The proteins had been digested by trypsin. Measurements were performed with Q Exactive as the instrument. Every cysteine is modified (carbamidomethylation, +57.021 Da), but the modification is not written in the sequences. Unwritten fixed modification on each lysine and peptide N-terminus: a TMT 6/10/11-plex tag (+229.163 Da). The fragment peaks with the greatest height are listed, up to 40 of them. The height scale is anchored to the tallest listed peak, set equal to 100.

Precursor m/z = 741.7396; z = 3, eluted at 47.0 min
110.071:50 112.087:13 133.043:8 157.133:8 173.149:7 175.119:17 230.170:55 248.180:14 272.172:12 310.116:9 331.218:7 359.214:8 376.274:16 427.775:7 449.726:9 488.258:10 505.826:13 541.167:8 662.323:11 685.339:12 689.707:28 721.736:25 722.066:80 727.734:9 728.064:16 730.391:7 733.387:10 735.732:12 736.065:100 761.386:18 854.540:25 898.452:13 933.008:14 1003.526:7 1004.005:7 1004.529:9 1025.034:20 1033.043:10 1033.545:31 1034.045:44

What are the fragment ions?
175.119 y1 +R
272.172 y2 +P
854.540 y5 +PQK
427.775 y5(2+)
505.826 y6(2+) +R
933.008 y13(2+)
359.214 b1 +E
488.258 b2 +E
662.323 b4 +SS
761.386 b5 +V
898.452 b6 +H
449.726 b6(2+)
685.339 b9(2+) +WER
1025.034 b13(2+)
331.218 a1
735.732 p-H2O(3+)
736.065 p-NH3(3+)
110.071 immonium H
112.087 immonium R-NH3
230.170 intact tag

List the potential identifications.
EESSVHWERPQKPR
Confidence: secure